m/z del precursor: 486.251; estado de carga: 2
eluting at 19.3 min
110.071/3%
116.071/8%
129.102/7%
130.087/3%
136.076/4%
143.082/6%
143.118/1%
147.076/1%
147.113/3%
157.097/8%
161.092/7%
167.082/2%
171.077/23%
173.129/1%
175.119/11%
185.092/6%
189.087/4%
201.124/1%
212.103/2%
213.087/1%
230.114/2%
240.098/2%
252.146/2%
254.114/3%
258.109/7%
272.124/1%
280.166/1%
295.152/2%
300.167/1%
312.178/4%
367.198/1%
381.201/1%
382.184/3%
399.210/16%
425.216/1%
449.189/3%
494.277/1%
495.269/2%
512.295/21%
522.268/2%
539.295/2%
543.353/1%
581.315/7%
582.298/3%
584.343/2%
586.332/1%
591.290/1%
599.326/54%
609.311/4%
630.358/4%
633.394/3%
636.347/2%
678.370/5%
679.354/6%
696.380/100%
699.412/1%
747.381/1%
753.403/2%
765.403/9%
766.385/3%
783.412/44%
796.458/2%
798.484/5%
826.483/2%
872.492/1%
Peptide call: STSPSLSHR
ID confidence: near certain, 99%
Explained intensity: 81%; Cleavages seen: 7 of 8; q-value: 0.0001; Protein's organism: Homo sapiens; Precursor neutral mass: 970.487 Da; Order not fixed by the main ion series: S1-T2
What each peak is: {"immonium H": 110.071, "SP-CO internal": 157.097, "a2": 161.092, "SP-H2O internal": 167.082, "b2-H2O": 171.077, "SL-CO internal": 173.129, "y1": 175.119, "SP internal": 185.092, "b2": 189.087, "SL internal": 201.124, "SPS-H2O internal": 254.114, "b3-H2O": 258.109, "SPS internal": 272.124, "y2-NH3": 295.152, "y5²⁺": 300.167, "y2": 312.178, "y3-H2O": 381.201, "y3-NH3": 382.184, "y3": 399.210, "SLSH internal": 425.216, "y4-NH3": 495.269, "y4": 512.295, "PSLSH internal": 522.268, "y5-H2O": 581.315, "y5-NH3": 582.298, "y5": 599.326, "y6-H2O": 678.370, "y6-NH3": 679.354, "y6": 696.380, "y7-H2O": 765.403, "y7-NH3": 766.385, "y7": 783.412}

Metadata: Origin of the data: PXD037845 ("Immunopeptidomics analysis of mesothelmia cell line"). The sample material stems from Homo sapiens. Take into account that no protease digestion was applied to these peptides. MS used: Orbitrap Fusion.